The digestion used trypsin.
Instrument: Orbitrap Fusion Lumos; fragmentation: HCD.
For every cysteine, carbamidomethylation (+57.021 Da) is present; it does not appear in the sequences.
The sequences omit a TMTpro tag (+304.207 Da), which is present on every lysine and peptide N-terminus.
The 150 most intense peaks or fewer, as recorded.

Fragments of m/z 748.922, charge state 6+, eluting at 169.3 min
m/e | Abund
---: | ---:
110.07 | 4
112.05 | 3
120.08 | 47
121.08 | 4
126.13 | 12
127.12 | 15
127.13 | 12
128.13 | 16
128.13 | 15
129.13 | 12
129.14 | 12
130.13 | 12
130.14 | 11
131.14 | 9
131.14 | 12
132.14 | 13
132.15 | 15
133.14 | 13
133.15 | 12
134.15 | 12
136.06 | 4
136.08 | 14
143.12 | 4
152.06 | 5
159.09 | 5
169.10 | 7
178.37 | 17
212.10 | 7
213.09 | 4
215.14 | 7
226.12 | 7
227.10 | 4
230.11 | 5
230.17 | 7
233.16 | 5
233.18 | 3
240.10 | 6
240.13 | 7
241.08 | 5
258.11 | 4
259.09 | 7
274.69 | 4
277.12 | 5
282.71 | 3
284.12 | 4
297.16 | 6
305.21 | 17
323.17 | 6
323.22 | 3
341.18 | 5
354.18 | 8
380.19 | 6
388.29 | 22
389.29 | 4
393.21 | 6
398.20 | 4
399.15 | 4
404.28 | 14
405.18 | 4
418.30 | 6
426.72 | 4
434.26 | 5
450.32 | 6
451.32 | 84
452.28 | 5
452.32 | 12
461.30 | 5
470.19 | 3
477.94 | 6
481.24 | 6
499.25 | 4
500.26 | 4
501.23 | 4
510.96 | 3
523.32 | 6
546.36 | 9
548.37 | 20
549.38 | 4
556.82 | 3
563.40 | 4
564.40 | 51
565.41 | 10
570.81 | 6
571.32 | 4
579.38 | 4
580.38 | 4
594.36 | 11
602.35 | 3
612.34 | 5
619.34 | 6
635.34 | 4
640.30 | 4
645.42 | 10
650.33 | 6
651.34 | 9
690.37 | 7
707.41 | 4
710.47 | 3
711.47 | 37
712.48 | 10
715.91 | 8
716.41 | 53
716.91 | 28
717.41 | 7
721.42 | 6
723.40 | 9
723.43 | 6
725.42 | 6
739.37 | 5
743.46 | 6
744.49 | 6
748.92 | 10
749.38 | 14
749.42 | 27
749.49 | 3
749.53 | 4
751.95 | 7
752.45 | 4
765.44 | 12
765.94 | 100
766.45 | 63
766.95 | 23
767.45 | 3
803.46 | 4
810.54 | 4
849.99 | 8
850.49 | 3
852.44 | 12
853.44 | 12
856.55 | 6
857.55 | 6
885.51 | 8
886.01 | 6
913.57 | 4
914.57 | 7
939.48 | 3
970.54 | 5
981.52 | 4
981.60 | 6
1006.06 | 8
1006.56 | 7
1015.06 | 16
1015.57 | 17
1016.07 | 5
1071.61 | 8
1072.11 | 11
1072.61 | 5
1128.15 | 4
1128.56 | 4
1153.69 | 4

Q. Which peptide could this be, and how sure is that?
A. FAAEEFKVPAATSAIITNDGIGINPAQTAGNVFLK (0.99)

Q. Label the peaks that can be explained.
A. immonium F 120.08 | immonium F 13C 121.08 | reporter ion 126.13 | reporter ion 127.12 | reporter ion 127.13 | reporter ion 128.13 | reporter ion 128.13 | reporter ion 129.13 | reporter ion 129.14 | reporter ion 130.13 | reporter ion 130.14 | reporter ion 131.14 | reporter ion 131.14 | reporter ion 132.14 | reporter ion 132.15 | reporter ion 133.14 | reporter ion 133.15 | reporter ion 134.15 | internal PA 169.10 | internal NP 212.10 | internal IT 215.14 | internal QT 230.11 | internal PAA 240.13 | internal EE-H2O 241.08 | internal EE 259.09 | internal EF 277.12 | y2 2+ 282.71 | internal PAQ 297.16 | tag ion 305.21 | internal PAAT 341.18 | internal PAQT 398.20 | y1 451.32 | b1 452.28 | y1 13C 452.32 | internal PAATSA 499.25 | b2 523.32 | y2 564.40 | y2 13C 565.41 | internal FK 580.38 | b3 594.36 | b7-H2O 2+ 707.41 | y3 711.47 | y3 13C 712.48 | b7 2+ 716.41 | b7 2+ 13C 716.91 | b7 2+ 13C2 717.41 | b4 723.40 | y11 2+ 725.42 | prec 6+ 748.92 | b8 2+ 765.94 | b8 2+ 13C 766.45 | b8 2+ 13C2 766.95 | b8 2+ 13C3 767.45 | y4 810.54 | b10 2+ 849.99 | b10 2+ 13C 850.49 | b5 852.44 | b5 13C 853.44 | b11 2+ 885.51 | b11 2+ 13C 886.01 | b13-H2O 2+ 970.54 | y6 981.60 | b14-H2O 2+ 1006.06 | b14-H2O 2+ 13C 1006.56 | b14 2+ 1015.06 | b14 2+ 13C 1015.57 | b14 2+ 13C2 1016.07 | b15 2+ 1071.61 | b15 2+ 13C 1072.11 | b15 2+ 13C2 1072.61 | b16 2+ 1128.15 | y8 1153.69